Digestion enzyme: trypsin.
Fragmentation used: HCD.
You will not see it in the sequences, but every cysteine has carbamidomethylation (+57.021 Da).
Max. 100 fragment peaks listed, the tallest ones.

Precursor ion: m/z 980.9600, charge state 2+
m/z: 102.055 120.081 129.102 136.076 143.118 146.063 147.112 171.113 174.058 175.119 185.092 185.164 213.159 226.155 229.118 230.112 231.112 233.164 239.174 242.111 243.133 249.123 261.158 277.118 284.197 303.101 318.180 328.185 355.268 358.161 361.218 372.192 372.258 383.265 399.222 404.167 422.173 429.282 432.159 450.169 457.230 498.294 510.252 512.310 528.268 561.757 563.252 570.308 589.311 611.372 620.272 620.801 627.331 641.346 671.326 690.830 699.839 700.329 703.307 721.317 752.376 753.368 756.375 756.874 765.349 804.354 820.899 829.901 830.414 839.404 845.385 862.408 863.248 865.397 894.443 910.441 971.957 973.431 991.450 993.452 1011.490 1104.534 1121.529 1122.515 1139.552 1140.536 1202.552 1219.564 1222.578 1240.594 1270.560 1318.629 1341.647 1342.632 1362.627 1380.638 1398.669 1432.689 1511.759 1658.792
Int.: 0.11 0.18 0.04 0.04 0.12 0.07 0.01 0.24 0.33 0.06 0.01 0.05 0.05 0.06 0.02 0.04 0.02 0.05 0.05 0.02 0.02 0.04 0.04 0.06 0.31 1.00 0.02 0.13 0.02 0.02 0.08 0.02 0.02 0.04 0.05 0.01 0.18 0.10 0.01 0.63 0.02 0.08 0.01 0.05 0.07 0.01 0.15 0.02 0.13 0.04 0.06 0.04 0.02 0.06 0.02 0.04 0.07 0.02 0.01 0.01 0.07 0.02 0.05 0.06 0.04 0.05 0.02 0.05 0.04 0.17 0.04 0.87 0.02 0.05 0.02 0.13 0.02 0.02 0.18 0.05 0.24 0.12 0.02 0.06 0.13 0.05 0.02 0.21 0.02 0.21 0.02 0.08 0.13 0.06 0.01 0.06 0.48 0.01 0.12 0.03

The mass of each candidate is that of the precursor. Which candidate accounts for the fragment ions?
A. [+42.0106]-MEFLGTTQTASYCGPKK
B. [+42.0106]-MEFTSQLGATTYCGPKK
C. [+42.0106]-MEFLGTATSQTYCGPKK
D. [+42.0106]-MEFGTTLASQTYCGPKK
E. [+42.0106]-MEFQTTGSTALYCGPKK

Candidate A: [+42.0106]-MEFLGTTQTASYCGPKK. Matching b and y ions: 26 for A, 13 for B, 22 for C, 14 for D and 13 for E.

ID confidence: very strong, 99%
Assigned peaks: 147.112 [y1], 372.258 [y3], 429.282 [y4], 589.311 [y5], 752.376 [y6], 839.404 [y7], 910.441 [y8], 1011.490 [y9], 1139.552 [y10], 1240.594 [y11], 620.801 [y11^2], 1341.647 [y12], 671.326 [y12^2], 1398.669 [y13], 699.839 [y13^2], 1511.759 [y14], 756.375 [y14^2], 829.901 [y15^2], 894.443 [y16^2], 174.058 [b1], 303.101 [b2], 450.169 [b3], 563.252 [b4], 620.272 [b5], 721.317 [b6], 1122.515 [b10], 129.102 [y1-18], 1121.529 [y10-18], 561.757 [y10-17^2], 1222.578 [y11-18], 1380.638 [y13-18], 690.830 [y13-18^2], 820.899 [y15-18^2], 432.159 [b3-18], 703.307 [b6-18], 804.354 [b7-18], 146.063 [a1], 422.173 [a3], 971.957 [precursor-18^2], 143.118 [internal-LG-28], 171.113 [internal-LG], 226.155 [internal-PK], 230.112 [internal-TQ], 233.164 [internal-FL-28], 249.123 [internal-EF-28], 261.158 [internal-FL], 277.118 [internal-EF], 318.180 [internal-FLG], 102.055 [immonium E], 120.081 [immonium F], 136.076 [immonium Y], 756.874 [y14^2 13C]